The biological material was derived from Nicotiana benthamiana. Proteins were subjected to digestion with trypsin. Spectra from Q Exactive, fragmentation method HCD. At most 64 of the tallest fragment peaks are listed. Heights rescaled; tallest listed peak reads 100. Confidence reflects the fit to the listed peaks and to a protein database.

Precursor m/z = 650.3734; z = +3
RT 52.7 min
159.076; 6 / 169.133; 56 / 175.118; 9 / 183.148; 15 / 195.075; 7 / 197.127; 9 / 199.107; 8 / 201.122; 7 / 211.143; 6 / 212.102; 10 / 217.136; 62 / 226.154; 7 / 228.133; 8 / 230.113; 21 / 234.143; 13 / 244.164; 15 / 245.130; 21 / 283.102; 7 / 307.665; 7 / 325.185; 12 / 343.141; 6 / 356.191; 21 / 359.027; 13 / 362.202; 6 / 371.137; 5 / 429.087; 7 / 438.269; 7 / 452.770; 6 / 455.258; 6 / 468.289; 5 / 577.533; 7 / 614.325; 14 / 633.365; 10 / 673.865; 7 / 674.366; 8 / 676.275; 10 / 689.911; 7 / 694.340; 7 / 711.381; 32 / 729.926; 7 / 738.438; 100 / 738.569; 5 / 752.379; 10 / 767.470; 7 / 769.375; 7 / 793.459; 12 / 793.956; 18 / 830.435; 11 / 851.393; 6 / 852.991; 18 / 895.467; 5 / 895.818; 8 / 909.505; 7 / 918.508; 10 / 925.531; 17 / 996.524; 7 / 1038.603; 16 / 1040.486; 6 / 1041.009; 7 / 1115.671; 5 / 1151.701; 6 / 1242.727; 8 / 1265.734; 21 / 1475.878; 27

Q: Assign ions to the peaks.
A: 234.143 y2+ +SK, 362.202 y3+ +Q, 925.531 y7+, 1038.603 y8+ +I, 1151.701 y9+ +L, 1265.734 y10+ +N, 633.365 y10++, 689.911 y11++ +I, 1475.878 y12+ +P, 738.438 y12++, 852.991 y14++ +TQ, 918.508 y15++ +M, 245.130 b2+ +IM, 729.926 y12-NH3++, 793.459 y13-H2O++, 793.956 y13-NH3++, 909.505 y15-H2O++, 217.136 a2+, 183.148 internal PI-CO, 211.143 internal PI, 212.102 internal TQ-H2O, 228.133 internal IN, 230.113 internal TQ, 325.185 internal PIN, 438.269 internal PINL

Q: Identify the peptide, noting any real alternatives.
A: IMTQPINLIFRFLQSK
ID confidence: confident, 99%

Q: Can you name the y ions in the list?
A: y2, y3, y7, y8, y9, y10, y11, y12, y14 and y15.

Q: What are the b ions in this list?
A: b2.

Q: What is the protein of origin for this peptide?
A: Small nuclear ribonucleoprotein E (LOC104229100, A0A1U7WZB6, Nicotiana sylvestris), residues 9 to 24.